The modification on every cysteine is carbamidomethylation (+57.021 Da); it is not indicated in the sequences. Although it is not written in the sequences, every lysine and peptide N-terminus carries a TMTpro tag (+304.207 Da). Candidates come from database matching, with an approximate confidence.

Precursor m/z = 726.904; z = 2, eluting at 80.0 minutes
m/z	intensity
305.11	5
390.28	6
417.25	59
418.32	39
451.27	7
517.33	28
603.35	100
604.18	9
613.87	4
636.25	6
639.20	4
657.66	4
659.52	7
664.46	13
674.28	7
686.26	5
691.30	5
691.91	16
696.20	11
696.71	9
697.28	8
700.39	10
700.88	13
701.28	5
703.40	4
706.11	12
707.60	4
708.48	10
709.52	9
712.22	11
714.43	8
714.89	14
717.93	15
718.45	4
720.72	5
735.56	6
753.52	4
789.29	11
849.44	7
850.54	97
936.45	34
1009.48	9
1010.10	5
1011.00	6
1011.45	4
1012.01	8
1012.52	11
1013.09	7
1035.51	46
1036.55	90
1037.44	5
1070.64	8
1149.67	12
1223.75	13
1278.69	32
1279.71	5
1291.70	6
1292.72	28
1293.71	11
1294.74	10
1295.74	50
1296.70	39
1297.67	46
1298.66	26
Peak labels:
mz,ion
390.28,a(1)
417.25,y(3)
517.33,b(2)
603.35,y(5)
604.18,y(5) iso1
664.46,b(3)
700.39,y(6)-H2O
707.60,a(4)
717.93,prec-H2O++
735.56,b(4)
789.29,y(7)
850.54,b(5)
936.45,y(8)
1035.51,y(9)
1036.55,b(7)
1037.44,b(7) iso1
1149.67,b(8)
1278.69,b(9)
1279.71,b(9) iso1
Best match: LVFADADLER
Estimated probability: 0.99
Modified residues: only the fixed ones | Molecular formula: C59[13C]7H106N14[15N]2O20 | Bond coverage: 8 of 9 | Protein: 5-carboxymethyl-2-hydroxymuconate semialdehyde dehydrogenase (KY5_2590c, A0A291Q7U1) | Location: 277-286 | Protein's organism: Streptomyces formicae | Peptide ends: one end was not made by the enzyme

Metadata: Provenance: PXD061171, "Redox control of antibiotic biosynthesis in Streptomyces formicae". The specimen is from Streptomyces formicae. Sample details: material: whole-cell biomass; medium: SFM agar; time: 5 days growth. The digesting enzyme was trypsin. Instrument used: Orbitrap Eclipse. Fragmentation used: CID. Fragments were measured at unit resolution, so match them within 0.5 m/z.